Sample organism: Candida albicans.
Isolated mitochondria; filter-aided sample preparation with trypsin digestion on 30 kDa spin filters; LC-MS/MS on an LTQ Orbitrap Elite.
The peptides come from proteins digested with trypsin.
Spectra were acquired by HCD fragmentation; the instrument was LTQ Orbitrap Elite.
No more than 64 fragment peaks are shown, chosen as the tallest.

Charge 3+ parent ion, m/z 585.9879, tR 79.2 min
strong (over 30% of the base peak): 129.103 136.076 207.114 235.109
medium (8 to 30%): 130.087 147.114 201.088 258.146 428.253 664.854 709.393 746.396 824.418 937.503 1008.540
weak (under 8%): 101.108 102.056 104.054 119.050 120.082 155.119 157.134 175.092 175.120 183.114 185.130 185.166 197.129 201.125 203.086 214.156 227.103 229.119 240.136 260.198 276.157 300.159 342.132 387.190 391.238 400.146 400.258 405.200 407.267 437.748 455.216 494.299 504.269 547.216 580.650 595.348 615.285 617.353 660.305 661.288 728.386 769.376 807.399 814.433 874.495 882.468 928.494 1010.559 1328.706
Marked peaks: 147.114 y1, 276.157 y2, 405.200 y3, 504.269 y4, 617.353 y5, 746.396 y6, 874.495 y7, 437.748 y7++, 1328.706 y11, 664.854 y11++, 814.433 y14++, 428.253 b4, 769.376 b7, 882.468 b8, 1010.559 b9, 129.103 y1-H2O, 130.087 y1-NH3, 258.146 y2-H2O, 387.190 y3-H2O, 728.386 y6-H2O, 183.114 b2-NH3, 101.108 a1, 400.258 a4, 300.159 internal-AEV, 342.132 internal-PED, 455.216 internal-EVPE, 102.056 immonium E
Suggested sequence: KAEVPEDLKELVEEK
Probability correct: 0.99
Modifications: none; Bonds covered: 10 of 14; Protein match: Elongation factor G, mitochondrial (MEF1, Q5AL45); Position in protein: 261-275; Protein's organism: Candida albicans
Looks chimeric with: YALDNTSFIK [z=2] - 235.109 b2, 260.198 y2, 407.267 y3, 494.299 y4, 595.348 y5, 709.393 y6, 824.418 y7, 937.503 y8, 1008.540 y9